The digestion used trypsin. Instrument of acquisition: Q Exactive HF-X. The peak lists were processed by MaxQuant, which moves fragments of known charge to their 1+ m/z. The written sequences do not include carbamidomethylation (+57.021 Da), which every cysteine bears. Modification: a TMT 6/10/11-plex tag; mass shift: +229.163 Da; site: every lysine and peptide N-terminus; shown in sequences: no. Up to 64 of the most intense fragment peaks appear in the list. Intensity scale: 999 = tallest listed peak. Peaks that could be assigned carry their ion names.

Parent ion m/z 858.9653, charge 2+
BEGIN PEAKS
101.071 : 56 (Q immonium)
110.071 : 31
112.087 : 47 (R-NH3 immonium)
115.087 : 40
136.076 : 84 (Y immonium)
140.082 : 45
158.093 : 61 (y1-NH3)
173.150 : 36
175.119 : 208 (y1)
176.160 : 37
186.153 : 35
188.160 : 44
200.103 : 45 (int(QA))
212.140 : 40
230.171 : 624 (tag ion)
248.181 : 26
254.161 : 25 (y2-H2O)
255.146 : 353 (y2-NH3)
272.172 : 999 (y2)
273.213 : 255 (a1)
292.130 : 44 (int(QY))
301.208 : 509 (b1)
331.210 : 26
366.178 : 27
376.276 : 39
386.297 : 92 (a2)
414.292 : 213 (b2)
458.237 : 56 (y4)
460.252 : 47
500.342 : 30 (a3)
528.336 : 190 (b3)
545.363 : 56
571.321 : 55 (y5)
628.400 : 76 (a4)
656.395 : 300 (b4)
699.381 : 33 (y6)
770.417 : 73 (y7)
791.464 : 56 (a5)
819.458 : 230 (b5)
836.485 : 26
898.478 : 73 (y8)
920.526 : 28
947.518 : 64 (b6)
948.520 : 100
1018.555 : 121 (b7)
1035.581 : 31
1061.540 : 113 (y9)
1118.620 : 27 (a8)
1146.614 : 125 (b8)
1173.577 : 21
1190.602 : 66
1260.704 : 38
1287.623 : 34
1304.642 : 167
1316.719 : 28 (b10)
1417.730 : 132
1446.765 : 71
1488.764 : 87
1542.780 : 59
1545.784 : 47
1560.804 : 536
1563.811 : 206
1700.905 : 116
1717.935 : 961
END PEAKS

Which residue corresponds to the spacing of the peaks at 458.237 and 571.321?
A gap of 113.084 fits leucine or isoleucine (L/I), residue mass 113.084.

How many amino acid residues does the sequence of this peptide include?
The peptide has 13 residues.

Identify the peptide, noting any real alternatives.
  ALNQYQAQLGEPR (confident, 99%)